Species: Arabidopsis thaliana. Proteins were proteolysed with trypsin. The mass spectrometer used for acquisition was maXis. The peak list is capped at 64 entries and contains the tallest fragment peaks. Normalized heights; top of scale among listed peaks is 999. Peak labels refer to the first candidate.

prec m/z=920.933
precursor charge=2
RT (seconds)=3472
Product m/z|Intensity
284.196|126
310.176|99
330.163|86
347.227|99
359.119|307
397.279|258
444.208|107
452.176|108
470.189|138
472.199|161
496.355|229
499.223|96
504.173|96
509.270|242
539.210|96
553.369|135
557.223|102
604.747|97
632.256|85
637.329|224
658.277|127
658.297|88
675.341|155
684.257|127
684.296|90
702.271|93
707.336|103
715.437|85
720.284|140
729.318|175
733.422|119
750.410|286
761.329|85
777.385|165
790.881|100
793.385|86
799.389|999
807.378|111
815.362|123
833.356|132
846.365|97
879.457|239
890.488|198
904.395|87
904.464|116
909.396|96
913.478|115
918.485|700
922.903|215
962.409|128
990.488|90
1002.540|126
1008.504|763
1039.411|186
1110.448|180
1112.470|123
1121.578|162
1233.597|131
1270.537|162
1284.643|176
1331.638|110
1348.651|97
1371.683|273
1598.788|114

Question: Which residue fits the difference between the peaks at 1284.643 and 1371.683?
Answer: The distance between the peaks is 87.040, which fits the residue mass of serine (S), 87.032.

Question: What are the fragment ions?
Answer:
310.176 → y2
452.176 → b4-H2O
470.189 → b4
509.270 → y4
539.210 → b5-H2O
557.223 → b5
637.329 → y5
702.271 → b6-H2O
720.284 → b6
750.410 → y6
790.881 → y13-NH3++
799.389 → y13++
815.362 → b7-H2O
833.356 → b7
879.457 → y7
962.409 → b8
990.488 → y8-H2O
1008.504 → y8
1121.578 → y9
1284.643 → y10
1371.683 → y11

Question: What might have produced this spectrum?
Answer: ENPESYLEELQAQYK (99%)

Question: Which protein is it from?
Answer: Actin-related protein 5 (ARP5, Q940Z2), residues 444 to 458 (other genes whose proteins hold it: 2).

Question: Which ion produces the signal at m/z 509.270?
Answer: Ion y4 is the peak at m/z 509.270: the last 4 residues (AQYK), charge 1+.

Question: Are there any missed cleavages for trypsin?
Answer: None.

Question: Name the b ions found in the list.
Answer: b4, b5, b6, b7 and b8.